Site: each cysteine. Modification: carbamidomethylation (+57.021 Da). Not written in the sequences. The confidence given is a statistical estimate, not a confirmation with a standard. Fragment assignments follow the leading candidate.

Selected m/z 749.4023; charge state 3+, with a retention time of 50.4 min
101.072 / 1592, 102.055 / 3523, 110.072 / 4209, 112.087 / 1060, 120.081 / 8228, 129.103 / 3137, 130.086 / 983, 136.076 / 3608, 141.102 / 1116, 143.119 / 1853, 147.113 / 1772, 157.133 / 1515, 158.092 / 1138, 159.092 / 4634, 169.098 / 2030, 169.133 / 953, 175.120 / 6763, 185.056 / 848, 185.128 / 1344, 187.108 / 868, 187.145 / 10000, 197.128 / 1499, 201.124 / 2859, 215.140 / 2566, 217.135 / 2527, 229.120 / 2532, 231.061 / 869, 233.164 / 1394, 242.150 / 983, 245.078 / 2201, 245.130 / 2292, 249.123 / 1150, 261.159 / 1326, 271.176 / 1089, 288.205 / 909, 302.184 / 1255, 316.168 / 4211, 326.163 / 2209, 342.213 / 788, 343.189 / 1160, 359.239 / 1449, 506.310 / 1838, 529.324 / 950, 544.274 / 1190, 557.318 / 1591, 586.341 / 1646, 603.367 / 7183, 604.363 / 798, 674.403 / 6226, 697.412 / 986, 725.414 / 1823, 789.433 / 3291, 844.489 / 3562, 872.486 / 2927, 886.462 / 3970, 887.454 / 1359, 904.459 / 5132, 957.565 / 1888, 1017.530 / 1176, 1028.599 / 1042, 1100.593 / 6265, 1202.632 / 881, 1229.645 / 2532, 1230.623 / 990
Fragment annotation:
Imm-E	102.055
Imm-R-17	112.087
Imm-F	120.081
int. PA-28	141.102
int. AL-28	157.133
y1-17	158.092
Imm-W	159.092
int. PA	169.098
y1	175.120
int. AL	185.128
a2	187.145
b2-18	197.128
int. LD-28	201.124
b2	215.140
int. PF-28	217.135
int. LD	229.120
int. DD	231.061
int. FL-28	233.164
int. DE	245.078
int. PF	245.130
int. FL	261.159
y2-17	271.176
y2	288.205
y5^2+	302.184
int. PAF	316.168
y3-17	342.213
int. WR	343.189
y3	359.239
y4	506.310
a4	529.324
b4	557.318
y5-17	586.341
y5	603.367
y6	674.403
b6	725.414
y7	789.433
a7	844.489
b7	872.486
y8-18	886.462
y8	904.459
y9	1017.530
b9	1100.593
b10	1229.645
Possible identities: {"TLWRPAFLDELDDAPFALR": "99%"}
Elemental formula: C105H156N26O29
Precursor error: +14.2 ppm
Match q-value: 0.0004

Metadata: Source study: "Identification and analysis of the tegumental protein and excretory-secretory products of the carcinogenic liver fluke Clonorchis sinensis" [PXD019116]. Organisms in this study: Rattus norvegicus and Clonorchis sinensis. The sample: time: adult stage. Peptides were generated by digestion with trypsin. Which instrument? LTQ Orbitrap Elite.